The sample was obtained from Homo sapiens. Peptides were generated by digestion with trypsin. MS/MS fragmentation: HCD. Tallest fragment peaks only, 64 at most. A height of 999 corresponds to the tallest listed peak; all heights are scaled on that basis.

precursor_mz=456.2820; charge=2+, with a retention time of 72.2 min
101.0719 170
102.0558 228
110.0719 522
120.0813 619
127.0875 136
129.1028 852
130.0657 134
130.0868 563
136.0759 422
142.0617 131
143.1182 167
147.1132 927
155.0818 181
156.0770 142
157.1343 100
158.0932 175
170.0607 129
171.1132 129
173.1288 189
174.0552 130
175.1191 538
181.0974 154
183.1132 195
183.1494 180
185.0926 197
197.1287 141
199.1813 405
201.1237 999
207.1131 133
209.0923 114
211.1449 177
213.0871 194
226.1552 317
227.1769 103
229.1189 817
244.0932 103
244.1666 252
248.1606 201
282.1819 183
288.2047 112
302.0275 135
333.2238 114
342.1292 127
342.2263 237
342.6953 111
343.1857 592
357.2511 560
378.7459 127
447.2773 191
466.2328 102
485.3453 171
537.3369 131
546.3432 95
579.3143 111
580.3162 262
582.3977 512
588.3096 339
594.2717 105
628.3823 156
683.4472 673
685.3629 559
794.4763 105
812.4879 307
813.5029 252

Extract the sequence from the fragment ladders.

The precursor at m/z 456.2820, charge 2+, has a neutral mass of 910.549 Da.

y ladder, starting at 19.018 for water plus a proton, read from the C-terminus:
y1 147.1132: +128.0954 = K
y3 357.2511: +210.1379 = a gap that may be L/I + P (this step gives no order)
y4 485.3453: +128.0942 = K
y5 582.3977: +97.0524 = P
y6 683.4472: +101.0495 = T
y7 812.4879: +129.0407 = E
End of the y ladder to MH+: 99.07 = V

These steps get as far as VETPK{210.1379}K, leaving the gaps open.

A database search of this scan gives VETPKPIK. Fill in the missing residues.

PI weighs 210.137, for the gap of 210.1379.
Calculated mass 910.549 Da; observed 910.549 Da.

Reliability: 0.99
Assigned peaks: immonium E 102.0558 | y1-H2O 129.1028 | y1-NH3 130.0868 | y1 147.1132 | a2 201.1237 | b2 229.1189 | y6-H2O^2 333.2238 | y6^2 342.2263 | y3 357.2511 | parent-H2O^2 447.2773 | y4 485.3453 | y5 582.3977 | y6 683.4472 | y7-H2O 794.4763 | y7 812.4879